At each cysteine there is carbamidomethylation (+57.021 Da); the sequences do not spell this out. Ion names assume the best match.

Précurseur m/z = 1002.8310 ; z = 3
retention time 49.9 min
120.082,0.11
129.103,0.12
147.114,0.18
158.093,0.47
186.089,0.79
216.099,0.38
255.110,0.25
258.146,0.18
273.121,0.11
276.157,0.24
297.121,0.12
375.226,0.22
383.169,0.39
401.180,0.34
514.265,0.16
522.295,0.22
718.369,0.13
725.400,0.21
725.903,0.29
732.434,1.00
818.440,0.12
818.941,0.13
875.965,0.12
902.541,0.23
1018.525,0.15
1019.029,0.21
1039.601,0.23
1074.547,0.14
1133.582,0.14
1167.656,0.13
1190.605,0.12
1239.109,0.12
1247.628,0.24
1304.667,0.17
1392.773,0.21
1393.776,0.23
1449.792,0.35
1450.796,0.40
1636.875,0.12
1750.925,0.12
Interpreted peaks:
* 120.082 = Imm-F
* 129.103 = y1-18
* 147.114 = y1
* 158.093 = a2
* 186.089 = b2
* 216.099 = int(SQ)
* 255.110 = b3-18
* 258.146 = y2-18
* 273.121 = b3
* 276.157 = y2
* 375.226 = y3
* 383.169 = b4-18
* 401.180 = b4
* 514.265 = b5
* 522.295 = y4
* 725.400 = y14^2+
* 725.903 = y14^2+ isotope
* 732.434 = y6
* 818.440 = y15^2+
* 818.941 = y15^2+ isotope
* 902.541 = y8
* 1018.525 = y19^2+
* 1019.029 = y19^2+ isotope
* 1039.601 = y9
* 1167.656 = y11
* 1392.773 = y13
* 1393.776 = y13 isotope
* 1449.792 = y14
* 1450.796 = y14 isotope
Proposed sequence: NASQINNTQSAQNWGPQGAHGIPLFVEK (secure, 99%)
Modified residues: none
Theoretical neutral mass: 3005.4744 Da
Share of listed intensity explained: 84%
Protein match: Rho GTPase-activating protein 190 isoform X1 (LOC113498072, A0A7E5VZJ4)
Position in protein: 1386-1413
Protein's organism: Trichoplusia ni
Measured neutral mass: 3005.471 Da
Stretches of unproven order: N1-A2, N6-Q9, S10-N13, P16-Q17, G18-A19, G21-I22, P23-L24

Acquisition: Organism of origin: Trichoplusia ni. Sample details: strain: High Five cells; material: purified recombinant human UBR4/KCMF1/CALM1 complex with copurified insect proteins; extract: HisTrap affinity and size-exclusion purification. Digestion: trypsin. Instrument: Orbitrap Exploris 480; fragmentation: HCD.